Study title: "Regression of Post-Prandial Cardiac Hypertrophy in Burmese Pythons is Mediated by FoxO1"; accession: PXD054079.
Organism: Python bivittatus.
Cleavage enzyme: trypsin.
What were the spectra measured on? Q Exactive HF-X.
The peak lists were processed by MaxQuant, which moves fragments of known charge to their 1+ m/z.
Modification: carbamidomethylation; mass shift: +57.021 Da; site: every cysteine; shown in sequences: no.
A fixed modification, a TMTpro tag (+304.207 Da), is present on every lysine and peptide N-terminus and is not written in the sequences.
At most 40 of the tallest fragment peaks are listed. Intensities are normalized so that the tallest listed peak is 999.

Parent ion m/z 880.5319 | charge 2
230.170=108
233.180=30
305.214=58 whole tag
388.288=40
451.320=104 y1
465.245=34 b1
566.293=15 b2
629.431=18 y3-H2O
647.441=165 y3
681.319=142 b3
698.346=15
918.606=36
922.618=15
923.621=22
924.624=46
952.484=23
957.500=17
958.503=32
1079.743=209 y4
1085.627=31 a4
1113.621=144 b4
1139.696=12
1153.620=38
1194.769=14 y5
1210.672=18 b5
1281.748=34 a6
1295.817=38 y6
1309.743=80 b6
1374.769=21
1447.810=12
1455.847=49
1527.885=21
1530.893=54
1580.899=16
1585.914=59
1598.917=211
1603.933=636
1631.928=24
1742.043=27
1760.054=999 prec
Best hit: CTDKPVK
Assignment confidence: 0.99
Molecular formula: C59[13C]21H137N13[15N]6O21S
Calculated monoisotopic mass: 1759.0484 Da
Bonds covered: 6 of 6
From protein: Titin (TTN, A0A9F5I8Y1)
Taxon: Python bivittatus